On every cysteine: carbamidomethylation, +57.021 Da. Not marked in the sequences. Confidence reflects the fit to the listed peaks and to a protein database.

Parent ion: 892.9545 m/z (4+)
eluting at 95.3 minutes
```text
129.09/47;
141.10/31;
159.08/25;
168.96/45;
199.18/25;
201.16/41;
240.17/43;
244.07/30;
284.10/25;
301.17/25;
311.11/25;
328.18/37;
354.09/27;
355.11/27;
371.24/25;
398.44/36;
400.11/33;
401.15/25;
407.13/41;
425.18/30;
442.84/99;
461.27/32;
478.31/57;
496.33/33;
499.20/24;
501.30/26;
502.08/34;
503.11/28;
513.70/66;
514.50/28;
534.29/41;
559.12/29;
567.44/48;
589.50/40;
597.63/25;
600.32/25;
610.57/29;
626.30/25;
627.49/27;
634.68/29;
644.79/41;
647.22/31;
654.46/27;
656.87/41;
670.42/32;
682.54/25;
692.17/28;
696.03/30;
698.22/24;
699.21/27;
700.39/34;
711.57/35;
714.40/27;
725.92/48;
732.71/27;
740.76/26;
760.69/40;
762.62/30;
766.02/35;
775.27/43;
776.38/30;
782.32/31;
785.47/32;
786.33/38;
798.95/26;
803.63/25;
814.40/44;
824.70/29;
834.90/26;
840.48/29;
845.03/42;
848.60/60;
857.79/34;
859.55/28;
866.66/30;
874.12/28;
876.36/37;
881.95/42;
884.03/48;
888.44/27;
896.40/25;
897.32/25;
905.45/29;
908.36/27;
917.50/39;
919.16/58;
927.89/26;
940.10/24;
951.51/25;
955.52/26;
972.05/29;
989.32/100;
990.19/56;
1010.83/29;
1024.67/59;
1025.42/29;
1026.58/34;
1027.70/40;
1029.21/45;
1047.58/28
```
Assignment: WGVSAAAAVAAAPAAGGAAAPAAEEKTEFDVILTGDGGK 90%
PTMs: none
Chemical formula: C157H246N42O53
Theoretical neutral mass: 3567.7845 Da
Error: +1.2 ppm
Matched intensity: 15%
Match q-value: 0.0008
From protein: Large ribosomal subunit protein bL12 (rplL, A0A147J0E5)
Position in protein: 30-68
Residues whose order the peaks leave open: W1-G2, V3-A5, V9-A11, P13-A19, P21-D30, V31-I32, T34-K39
Identified fragments:
129.09 y1-H2O
159.08 immonium W
244.07 b2
501.30 b5
534.29 y6
647.22 y7
714.40 b8
848.60 y27(3+)
859.55 y9
955.52 b11
989.32 y19(2+)
1024.67 y20(2+)
1026.58 b12

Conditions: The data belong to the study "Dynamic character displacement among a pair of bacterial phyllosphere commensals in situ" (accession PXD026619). The study's record names Rhizobium sp. Leaf68 and Sphingomonas sp. Leaf257. Enzymatic digestion was performed using trypsin. Instrument used: Orbitrap Fusion. Fragmentation used: HCD. Fragment tolerance: 0.5 m/z.